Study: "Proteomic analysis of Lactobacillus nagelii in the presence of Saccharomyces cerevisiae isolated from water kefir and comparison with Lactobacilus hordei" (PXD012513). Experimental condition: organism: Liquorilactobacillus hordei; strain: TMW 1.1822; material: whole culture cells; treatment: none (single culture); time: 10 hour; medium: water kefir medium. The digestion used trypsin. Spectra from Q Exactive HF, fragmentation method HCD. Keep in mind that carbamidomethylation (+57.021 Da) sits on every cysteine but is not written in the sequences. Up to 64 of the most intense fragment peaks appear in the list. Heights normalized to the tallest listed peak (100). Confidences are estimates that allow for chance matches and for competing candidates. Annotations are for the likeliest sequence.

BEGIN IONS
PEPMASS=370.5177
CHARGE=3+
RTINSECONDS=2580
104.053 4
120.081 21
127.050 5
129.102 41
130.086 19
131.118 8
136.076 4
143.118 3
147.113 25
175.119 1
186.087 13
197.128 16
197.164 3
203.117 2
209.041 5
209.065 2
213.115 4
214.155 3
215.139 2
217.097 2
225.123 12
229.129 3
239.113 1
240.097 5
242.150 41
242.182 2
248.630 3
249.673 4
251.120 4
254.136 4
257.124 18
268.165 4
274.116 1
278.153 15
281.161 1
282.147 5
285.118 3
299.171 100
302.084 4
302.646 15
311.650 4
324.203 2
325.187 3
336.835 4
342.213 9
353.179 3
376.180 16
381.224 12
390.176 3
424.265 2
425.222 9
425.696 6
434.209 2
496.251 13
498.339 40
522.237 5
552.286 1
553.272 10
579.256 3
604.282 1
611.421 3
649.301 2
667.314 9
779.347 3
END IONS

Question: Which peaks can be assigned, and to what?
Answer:
104.053 imm M
120.081 imm F
129.102 y1-H2O
130.086 y1-NH3
147.113 y1
213.115 y3++
215.139 a2
225.123 b2-H2O
248.630 b4-H2O++
278.153 y2
381.224 b3-H2O
425.222 y3
425.696 y7-NH3++
434.209 y7++
496.251 b4-H2O
522.237 y4-NH3
553.272 b5-H2O
579.256 y5-NH3
667.314 b6-H2O

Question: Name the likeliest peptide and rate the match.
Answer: ELRDGNFMK (near certain)

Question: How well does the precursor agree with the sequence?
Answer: The error is -2.0 ppm, given a calculated m/z of 370.5185.

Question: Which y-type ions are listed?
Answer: y1, y2, y3 and y7.

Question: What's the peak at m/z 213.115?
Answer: m/z 213.115 represents y3++, namely the last 3 residues (FMK), charge 2+.

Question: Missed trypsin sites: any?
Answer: Uncut after R3; total 1.